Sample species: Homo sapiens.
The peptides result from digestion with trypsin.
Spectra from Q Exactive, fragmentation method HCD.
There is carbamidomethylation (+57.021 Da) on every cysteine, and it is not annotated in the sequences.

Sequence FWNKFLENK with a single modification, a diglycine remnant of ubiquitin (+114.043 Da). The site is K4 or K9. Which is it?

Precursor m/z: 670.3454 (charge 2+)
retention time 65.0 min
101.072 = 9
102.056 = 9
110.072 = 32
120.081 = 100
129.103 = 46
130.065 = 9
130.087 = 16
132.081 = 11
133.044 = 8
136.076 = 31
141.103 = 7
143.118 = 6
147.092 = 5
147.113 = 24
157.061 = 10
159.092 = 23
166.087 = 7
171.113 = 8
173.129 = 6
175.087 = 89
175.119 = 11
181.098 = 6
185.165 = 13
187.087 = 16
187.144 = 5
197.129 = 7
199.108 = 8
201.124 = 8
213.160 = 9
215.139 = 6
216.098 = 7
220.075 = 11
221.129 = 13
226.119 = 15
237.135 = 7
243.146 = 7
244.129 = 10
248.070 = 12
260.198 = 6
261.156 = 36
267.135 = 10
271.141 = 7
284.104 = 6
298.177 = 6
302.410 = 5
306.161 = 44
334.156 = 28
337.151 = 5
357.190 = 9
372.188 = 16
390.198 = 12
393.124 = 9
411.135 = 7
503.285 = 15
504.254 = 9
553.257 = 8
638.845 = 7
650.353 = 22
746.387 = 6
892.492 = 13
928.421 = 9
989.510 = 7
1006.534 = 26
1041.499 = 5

So it is K4: FWNK[GG]FLENK. Compatible with y(1) at 147.113, y(4) at 503.285 and y(5) at 650.353: K4. Not compatible: K9.

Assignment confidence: confident, 99%
Annotated peaks: y(1) at 147.11, y(2) at 261.16, y(3) at 390.20, y(4) at 503.29, y(5) at 650.35, y(6) at 892.49, y(7) at 1006.53, b(2) at 334.16, y(1)-H2O at 129.10, y(1)-NH3 at 130.09, y(2)-H2O at 243.15, y(2)-NH3 at 244.13, y(3)-H2O at 372.19, y(7)-NH3 at 989.51, a(2) at 306.16, internal NK[GG] at 357.19, internal NK[GG]F at 504.25, Imm-E at 102.06, Imm-F at 120.08, Imm-W at 159.09